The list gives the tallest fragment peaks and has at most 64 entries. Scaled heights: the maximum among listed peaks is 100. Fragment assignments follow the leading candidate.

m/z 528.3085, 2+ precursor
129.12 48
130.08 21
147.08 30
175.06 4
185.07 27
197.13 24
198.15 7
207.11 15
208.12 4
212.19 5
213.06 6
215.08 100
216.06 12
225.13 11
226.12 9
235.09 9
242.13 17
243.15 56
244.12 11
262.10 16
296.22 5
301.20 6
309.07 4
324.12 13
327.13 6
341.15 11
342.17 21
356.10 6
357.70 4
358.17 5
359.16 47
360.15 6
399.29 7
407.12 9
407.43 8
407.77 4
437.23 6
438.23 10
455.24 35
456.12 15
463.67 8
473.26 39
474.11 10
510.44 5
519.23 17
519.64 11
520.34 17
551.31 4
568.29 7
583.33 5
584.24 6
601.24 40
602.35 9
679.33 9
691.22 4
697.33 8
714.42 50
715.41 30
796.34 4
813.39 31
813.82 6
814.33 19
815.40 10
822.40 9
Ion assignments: 147.08 = y1; 262.10 = y2; 359.16 = y3; 473.26 = y4; 601.24 = y5; 301.20 = y5^2; 714.42 = y6; 357.70 = y6^2; 813.39 = y7; 407.12 = y7^2; 243.15 = b2; 342.17 = b3; 455.24 = b4; 129.12 = y1-H2O; 341.15 = y3-H2O; 584.24 = y5-NH3; 796.34 = y7-NH3; 225.13 = b2-H2O; 324.12 = b3-H2O; 437.23 = b4-H2O; 679.33 = b6-H2O; 215.08 = a2; 519.23 = precursor-H2O^2; 360.15 = y3 iso1; 474.11 = y4 iso1; 602.35 = y5 iso1; 715.41 = y6 iso1
Candidate sequences:
  ELVLKNPDK: 0.99
Modifications: none
Formula: C47H82N12O15
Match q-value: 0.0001
From protein: Serine protease inhibitor A3N (Serpina3n, Q91WP6)
Location: 61-69
Taxon: Mus musculus

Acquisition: The sample under study is from Mus musculus. Proteins were proteolysed with trypsin. The fragment scans are low resolution (about ±0.5 m/z).